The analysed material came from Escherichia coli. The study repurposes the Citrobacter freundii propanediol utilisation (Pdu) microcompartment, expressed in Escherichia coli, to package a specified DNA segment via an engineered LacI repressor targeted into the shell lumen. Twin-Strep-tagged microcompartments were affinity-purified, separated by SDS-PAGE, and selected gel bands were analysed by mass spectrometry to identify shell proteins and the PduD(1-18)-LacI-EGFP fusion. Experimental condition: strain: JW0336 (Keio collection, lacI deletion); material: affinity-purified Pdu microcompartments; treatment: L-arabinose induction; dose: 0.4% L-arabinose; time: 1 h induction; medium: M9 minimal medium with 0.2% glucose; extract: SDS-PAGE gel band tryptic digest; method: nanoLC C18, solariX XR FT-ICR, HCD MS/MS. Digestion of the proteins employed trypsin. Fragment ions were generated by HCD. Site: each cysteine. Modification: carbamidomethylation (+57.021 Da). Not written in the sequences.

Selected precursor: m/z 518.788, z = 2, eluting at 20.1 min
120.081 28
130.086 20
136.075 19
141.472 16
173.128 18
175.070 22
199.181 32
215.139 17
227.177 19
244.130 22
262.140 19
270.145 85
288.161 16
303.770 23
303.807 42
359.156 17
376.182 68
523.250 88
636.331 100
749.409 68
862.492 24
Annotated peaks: 120.08 [imm(F)], 130.09 [y1-NH3], 175.07 [b2], 199.18 [internal LL-CO], 227.18 [internal LL], 244.13 [y2-H2O], 262.14 [y2], 270.15 [b3-H2O], 288.16 [b3], 359.16 [y3-NH3], 376.18 [y3], 523.25 [y4], 636.33 [y5], 749.41 [y6], 862.49 [y7]
Potential peptides:
1. SSLLLFNDK (prob. 0.99)
Modified residues: none; Elemental formula: C47H77N11O15; Monoisotopic mass: 1035.5601 Da; Bond coverage: 6 of 8; Species: Escherichia coli; Stretches of unproven order: D8-K9